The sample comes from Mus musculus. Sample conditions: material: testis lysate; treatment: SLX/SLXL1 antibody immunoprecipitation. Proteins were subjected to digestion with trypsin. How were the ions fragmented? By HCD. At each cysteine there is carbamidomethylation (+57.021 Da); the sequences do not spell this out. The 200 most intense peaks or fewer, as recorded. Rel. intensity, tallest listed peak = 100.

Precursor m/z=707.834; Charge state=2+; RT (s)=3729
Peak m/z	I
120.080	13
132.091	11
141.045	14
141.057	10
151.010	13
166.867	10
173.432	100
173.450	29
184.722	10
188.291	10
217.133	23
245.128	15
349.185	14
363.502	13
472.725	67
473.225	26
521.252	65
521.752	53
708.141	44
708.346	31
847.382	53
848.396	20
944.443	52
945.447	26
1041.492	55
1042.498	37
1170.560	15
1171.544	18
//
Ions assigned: 349.185 y3 | 847.382 y8 | 944.443 y9 | 472.725 y9²⁺ | 1041.492 y10 | 521.252 y10²⁺ | 245.128 b2 | 217.133 a2 | 120.080 immonium F | 473.225 y9²⁺ M+1 | 521.752 y10²⁺ M+1 | 945.447 y9 M+1 | 1042.498 y10 M+1
Proposed sequence: FPEPPPATNDSSR (90%)
Monoisotopic mass: 1413.6525 Da | Intensity explained: 59% | Backbone bonds with an ion: 5 of 12 | Source protein: Coiled-coil domain-containing protein 39 (Ccdc39, Q9D5Y1) | Position in protein: 907-919 | Organism: Mus musculus | Measured neutral mass: 1413.653 Da